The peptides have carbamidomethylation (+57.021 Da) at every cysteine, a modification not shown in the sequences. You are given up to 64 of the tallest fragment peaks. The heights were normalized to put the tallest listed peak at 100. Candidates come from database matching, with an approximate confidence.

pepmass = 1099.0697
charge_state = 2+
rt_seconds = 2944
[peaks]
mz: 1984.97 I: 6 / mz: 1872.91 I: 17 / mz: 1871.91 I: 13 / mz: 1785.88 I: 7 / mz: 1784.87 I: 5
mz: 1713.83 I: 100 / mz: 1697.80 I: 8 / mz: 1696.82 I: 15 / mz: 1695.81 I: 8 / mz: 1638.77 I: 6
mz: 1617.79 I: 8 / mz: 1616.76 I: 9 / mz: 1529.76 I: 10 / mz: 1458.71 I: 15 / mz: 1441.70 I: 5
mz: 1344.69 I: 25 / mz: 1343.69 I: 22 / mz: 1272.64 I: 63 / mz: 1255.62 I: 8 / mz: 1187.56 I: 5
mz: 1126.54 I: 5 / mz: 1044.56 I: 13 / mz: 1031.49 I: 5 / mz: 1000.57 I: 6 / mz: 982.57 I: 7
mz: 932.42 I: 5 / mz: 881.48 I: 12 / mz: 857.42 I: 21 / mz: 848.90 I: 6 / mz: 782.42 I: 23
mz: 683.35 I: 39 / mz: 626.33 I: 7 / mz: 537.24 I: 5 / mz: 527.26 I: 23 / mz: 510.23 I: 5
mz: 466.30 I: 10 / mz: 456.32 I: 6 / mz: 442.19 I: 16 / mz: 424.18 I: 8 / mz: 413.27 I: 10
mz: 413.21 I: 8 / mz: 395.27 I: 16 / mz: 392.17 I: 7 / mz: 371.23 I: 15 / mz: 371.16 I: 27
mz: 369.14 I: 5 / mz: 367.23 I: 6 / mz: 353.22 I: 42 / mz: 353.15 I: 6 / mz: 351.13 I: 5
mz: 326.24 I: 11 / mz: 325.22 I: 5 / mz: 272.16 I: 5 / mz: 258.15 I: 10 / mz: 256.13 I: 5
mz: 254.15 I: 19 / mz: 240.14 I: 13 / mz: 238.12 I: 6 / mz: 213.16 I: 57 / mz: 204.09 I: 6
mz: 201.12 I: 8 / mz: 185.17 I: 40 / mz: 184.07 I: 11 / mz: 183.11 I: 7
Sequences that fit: {"VIISAPSADAPMYVVGVNHEK": "confident, 98%"}
PTMs: none
Backbone bonds with an ion: 16 of 20
Precursor neutral mass: 2196.125 Da
Order not fixed by the main ion series: V1-I2, P11-M12, H19-K21
Interpreted peaks:
- 183.11: internal IS-18
- 185.17: a(2)
- 201.12: internal IS
- 213.16: b(2)
- 238.12: internal SAP-18
- 254.15: internal ISA-18
- 256.13: internal SAP
- 258.15: y(2)-18
- 272.16: internal ISA
- 326.24: b(3)
- 371.16: internal PSAD
- 392.17: internal PMY
- 395.27: b(4)-18
- 413.21: y(3)
- 413.27: b(4)
- 442.19: internal PSADA
- 466.30: b(5)-18
- 510.23: y(4)-17
- 527.26: y(4)
- 626.33: y(5)
- 683.35: y(6)
- 782.42: y(7)
- 848.90: y(16)-17(2+)
- 857.42: y(16)(2+)
- 881.48: y(8)
- 1044.56: y(9)
- 1255.62: y(11)-17
- 1272.64: y(11)
- 1343.69: y(12)
- 1344.69: y(12) 13C
- 1441.70: y(13)-17
- 1458.71: y(13)
- 1529.76: y(14)
- 1616.76: y(15)
- 1695.81: y(16)-18
- 1696.82: y(16)-17
- 1713.83: y(16)
- 1784.87: y(17)
- 1785.88: y(17) 13C
- 1871.91: y(18)
- 1872.91: y(18) 13C
- 1984.97: y(19)

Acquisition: Enzyme: trypsin. For these spectra the fragmentation method was HCD.